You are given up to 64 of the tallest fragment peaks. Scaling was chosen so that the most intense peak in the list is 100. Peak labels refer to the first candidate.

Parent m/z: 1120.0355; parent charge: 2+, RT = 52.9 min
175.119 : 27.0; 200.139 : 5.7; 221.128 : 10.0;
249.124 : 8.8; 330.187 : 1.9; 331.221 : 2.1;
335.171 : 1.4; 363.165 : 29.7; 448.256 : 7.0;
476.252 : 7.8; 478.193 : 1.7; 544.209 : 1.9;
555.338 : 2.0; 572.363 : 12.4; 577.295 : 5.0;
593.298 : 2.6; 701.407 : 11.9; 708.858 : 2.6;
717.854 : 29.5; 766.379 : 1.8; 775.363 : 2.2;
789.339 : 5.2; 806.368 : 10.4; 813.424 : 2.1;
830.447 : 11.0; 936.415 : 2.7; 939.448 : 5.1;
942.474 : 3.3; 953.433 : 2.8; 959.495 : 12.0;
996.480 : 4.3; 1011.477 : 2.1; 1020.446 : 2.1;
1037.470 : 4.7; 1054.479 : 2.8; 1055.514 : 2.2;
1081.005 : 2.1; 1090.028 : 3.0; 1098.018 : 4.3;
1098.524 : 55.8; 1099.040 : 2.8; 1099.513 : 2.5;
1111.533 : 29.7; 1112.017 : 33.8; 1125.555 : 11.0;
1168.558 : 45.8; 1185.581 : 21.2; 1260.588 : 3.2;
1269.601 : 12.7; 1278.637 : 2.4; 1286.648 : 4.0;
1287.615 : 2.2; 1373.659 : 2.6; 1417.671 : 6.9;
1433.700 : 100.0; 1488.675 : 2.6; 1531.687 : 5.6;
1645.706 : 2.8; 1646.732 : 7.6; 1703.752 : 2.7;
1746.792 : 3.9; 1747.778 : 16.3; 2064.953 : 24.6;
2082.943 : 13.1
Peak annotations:
175.119	y1
221.128	a2
249.124	b2
331.221	y2
335.171	a3
363.165	b3
448.256	a4
476.252	b4
478.193	int TNDF
555.338	y4-NH3
572.363	y4
577.295	b5
593.298	y9^2
701.407	y5
789.339	b7-NH3
806.368	b7
813.424	y6-NH3
830.447	y6
936.415	b8-NH3
942.474	y7-NH3
953.433	b8
959.495	y7
1037.470	b9-NH3
1054.479	b9
1111.533	prec-NH3^2
1168.558	y9-NH3
1185.581	y9
1269.601	y10-NH3
1286.648	y10
1433.700	y11
1531.687	y12-NH3
1746.792	y14-NH3
2064.953	b17
Top hit: TFNITNDFTPEEEEQIRR
Probability: 0.99
Modifications: none
Chemical formula: C96H147N27O35
Precursor mass error: +0.5 ppm
Bond coverage: 13 of 17
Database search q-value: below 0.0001
Species: Sordaria macrospora
Observed mass: 2238.056 Da

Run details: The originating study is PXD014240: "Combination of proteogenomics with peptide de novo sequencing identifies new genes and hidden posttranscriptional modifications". Sampled organism(s): Sordaria macrospora. The sample: strain: R19027 (wild type); genotype: wild type; genome: PRJNA391581; material: mycelium; time: 7 days; medium: BMM liquid medium; method: trypsin digestion, pH 8. Cleavage enzyme: trypsin.